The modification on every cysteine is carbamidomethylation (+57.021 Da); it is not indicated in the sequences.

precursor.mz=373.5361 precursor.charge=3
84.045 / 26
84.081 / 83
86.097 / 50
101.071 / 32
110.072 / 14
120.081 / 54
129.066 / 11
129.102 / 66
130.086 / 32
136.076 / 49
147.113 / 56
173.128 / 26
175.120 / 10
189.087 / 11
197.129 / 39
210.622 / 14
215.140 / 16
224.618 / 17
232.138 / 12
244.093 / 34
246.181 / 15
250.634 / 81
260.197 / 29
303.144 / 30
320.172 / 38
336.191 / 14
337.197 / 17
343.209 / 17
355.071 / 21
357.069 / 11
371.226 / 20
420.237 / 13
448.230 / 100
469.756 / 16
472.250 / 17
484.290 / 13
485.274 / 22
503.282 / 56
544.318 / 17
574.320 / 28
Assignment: YRQPADQLK - 0.99
Formula: C49H79N15O15 | Theoretical neutral mass: 1117.5880 Da | Mass error: -1.4 ppm | Matched intensity: 66% | Bond coverage: 6 of 8 | Precursor neutral mass: 1117.586 Da | Order taken from the database: Y1-R2, D6-Q7
Ions assigned:
84.045 / 26 imm Q-NH3
84.081 / 83 imm K-NH3
86.097 / 50 imm L/I
101.071 / 32 imm Q
110.072 / 14 unassigned
120.081 / 54 unassigned
129.066 / 11 unassigned
129.102 / 66 y1-H2O
130.086 / 32 y1-NH3
136.076 / 49 imm Y
147.113 / 56 y1
173.128 / 26 unassigned
175.120 / 10 unassigned
189.087 / 11 unassigned
197.129 / 39 unassigned
210.622 / 14 unassigned
215.140 / 16 unassigned
224.618 / 17 b3 2+
232.138 / 12 unassigned
244.093 / 34 int(DQ)
246.181 / 15 unassigned
250.634 / 81 unassigned
260.197 / 29 y2
303.144 / 30 b2-NH3
320.172 / 38 b2
336.191 / 14 y6 2+
337.197 / 17 unassigned
343.209 / 17 unassigned
355.071 / 21 unassigned
357.069 / 11 unassigned
371.226 / 20 y3-NH3
420.237 / 13 a3
448.230 / 100 b3
469.756 / 16 y8-NH3 2+
472.250 / 17 unassigned
484.290 / 13 unassigned
485.274 / 22 y4-H2O
503.282 / 56 y4
544.318 / 17 unassigned
574.320 / 28 y5

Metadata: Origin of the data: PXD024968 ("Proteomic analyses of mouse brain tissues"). The sample is from Mus musculus. The digesting enzyme was trypsin. Tandem mass spectra were obtained on Q Exactive HF by means of HCD fragmentation.